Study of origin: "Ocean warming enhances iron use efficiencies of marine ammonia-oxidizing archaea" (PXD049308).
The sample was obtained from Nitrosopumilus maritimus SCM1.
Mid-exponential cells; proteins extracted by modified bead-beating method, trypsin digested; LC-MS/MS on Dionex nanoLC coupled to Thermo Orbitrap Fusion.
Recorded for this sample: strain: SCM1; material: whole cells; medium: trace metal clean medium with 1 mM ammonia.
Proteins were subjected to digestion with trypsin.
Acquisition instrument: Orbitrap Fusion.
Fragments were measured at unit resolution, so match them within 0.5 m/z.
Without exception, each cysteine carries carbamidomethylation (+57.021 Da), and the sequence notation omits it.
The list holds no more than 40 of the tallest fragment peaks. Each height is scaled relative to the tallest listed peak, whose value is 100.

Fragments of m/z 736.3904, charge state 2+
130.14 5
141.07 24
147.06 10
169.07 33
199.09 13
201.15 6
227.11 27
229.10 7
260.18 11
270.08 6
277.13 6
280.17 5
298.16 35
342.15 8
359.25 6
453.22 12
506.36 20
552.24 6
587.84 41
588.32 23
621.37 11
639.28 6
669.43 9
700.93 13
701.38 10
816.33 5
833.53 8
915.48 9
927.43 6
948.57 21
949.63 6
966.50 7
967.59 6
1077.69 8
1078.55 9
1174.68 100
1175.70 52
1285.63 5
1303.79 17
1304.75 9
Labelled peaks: 130.14 [y1-NH3], 141.07 [a2], 147.06 [y1], 169.07 [b2], 260.18 [y2], 270.08 [a3], 280.17 [b3-H2O], 298.16 [b3], 342.15 [y3-NH3], 359.25 [y3], 506.36 [y4], 587.84 [y10 2+], 621.37 [y5], 639.28 [b6], 700.93 [y12 2+], 833.53 [y7], 948.57 [y8], 949.63 [y8 13C], 966.50 [b9], 1077.69 [y9], 1174.68 [y10], 1175.70 [y10 13C], 1285.63 [y11-H2O], 1303.79 [y11], 1304.75 [y11 13C]
Top hit: APEPEDVLDFVLK, probability 99%
Elemental formula: C68H106N14O22
Calculated monoisotopic mass: 1470.7606 Da
Precursor error: +3.8 ppm
Explained intensity: 75%
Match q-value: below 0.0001
Source protein: Coenzyme A biosynthesis bifunctional protein CoaBC (coaBC, A9A2U0)
Location: 179-191
Organism: Nitrosopumilus maritimus
Neutral mass: 1470.766 Da
Residues whose order the peaks leave open: V7-L8